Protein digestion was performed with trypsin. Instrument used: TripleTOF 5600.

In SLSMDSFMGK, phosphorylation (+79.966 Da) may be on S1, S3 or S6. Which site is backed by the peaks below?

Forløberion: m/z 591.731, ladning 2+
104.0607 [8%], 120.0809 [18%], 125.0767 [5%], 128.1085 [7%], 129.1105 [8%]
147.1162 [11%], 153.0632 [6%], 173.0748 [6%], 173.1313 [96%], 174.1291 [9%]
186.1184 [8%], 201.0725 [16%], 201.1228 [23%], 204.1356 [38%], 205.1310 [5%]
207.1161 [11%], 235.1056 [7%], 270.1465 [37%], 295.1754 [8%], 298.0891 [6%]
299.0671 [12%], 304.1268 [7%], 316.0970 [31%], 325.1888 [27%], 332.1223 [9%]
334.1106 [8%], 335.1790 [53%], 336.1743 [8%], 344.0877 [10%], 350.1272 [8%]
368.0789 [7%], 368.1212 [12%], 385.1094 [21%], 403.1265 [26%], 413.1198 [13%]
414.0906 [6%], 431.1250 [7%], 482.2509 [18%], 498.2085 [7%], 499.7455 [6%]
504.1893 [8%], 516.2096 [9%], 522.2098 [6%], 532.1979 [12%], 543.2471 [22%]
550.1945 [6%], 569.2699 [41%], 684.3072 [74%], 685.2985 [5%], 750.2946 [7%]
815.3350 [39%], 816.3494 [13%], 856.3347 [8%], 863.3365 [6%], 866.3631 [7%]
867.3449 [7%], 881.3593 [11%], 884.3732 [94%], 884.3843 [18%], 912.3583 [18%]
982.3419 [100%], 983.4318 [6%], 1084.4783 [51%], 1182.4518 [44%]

Localization to S3 is in line with b(2)+ at 201.1228 and y(8)+ at 982.3419; localization to S1 is not. ion(s): y(5)+ at 569.2699, y(6)+ at 684.3072 and y(7)+ at 815.3350 | fits: S3 | does not fit: S6. The modification sits at S3, so the peptide is SLS[Phospho]MDSFMGK.

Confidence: confident
Annotation: immonium F 120.0809 | a(2)+ 173.1313 | b(2)+ 201.1228 | y(2)+ 204.1356 | SF internal 235.1056 | b(3)-H3PO4+ 270.1465 | y(3)+ 335.1790 | b(3)+ 368.1212 | y(4)+ 482.2509 | b(5)-H3PO4+ 516.2096 | y(5)+ 569.2699 | y(6)+ 684.3072 | y(7)+ 815.3350 | b(8)-H3PO4+ 881.3593 | y(8)-H3PO4+ 884.3732 | y(8)+ 982.3419 | precursor+ 1182.4518